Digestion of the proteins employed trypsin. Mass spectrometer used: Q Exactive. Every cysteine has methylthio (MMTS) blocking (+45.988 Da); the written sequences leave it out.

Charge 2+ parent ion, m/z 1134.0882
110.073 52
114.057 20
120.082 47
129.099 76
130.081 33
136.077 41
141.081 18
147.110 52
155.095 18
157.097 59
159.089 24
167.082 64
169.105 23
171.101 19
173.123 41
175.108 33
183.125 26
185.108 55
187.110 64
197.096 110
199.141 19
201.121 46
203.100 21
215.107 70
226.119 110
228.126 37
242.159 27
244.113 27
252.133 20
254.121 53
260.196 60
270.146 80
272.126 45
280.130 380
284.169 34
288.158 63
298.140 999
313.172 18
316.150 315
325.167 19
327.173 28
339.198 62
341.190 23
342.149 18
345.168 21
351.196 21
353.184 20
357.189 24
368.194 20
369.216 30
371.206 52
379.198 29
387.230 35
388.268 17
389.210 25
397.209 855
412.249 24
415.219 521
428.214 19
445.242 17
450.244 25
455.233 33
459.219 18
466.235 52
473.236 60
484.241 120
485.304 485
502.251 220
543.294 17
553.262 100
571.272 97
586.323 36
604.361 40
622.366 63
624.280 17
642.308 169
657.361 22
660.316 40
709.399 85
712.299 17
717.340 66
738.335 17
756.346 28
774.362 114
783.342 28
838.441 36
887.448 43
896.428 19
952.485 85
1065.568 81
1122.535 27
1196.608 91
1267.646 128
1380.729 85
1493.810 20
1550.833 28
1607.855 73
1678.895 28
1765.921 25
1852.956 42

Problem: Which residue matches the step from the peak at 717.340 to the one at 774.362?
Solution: It works out to 57.022, which fits glycine (G) (residue mass 57.021).

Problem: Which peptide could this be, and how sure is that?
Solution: [Acetyl]-ATTVSSAGGLLAMLNESHPQLK [99%]

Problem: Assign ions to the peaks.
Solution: {"298.140": "b3-H2O", "397.209": "b4-H2O", "415.219": "b4", "485.304": "y4", "316.150": "b3", "502.251": "b5", "642.308": "b7-H2O", "1267.646": "y11", "484.241": "b5-H2O", "774.362": "b9", "226.119": "internal PQ", "571.272": "b6-H2O", "1196.608": "y10", "1380.729": "y12", "709.399": "y6", "952.485": "y8", "1065.568": "y9", "1607.855": "y15", "717.340": "b8", "187.110": "a2", "288.158": "a3", "622.366": "y5", "260.196": "y2", "147.110": "y1", "110.073": "H immonium", "201.121": "internal TV", "887.448": "b10", "1852.956": "y18", "660.316": "b7", "838.441": "y7", "756.346": "b9-H2O", "1550.833": "y14", "1678.895": "y16", "1765.921": "y17", "1493.810": "y13"}

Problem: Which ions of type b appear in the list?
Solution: b3, b4, b5, b7, b8, b9 and b10.

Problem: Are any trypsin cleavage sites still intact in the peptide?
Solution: None present.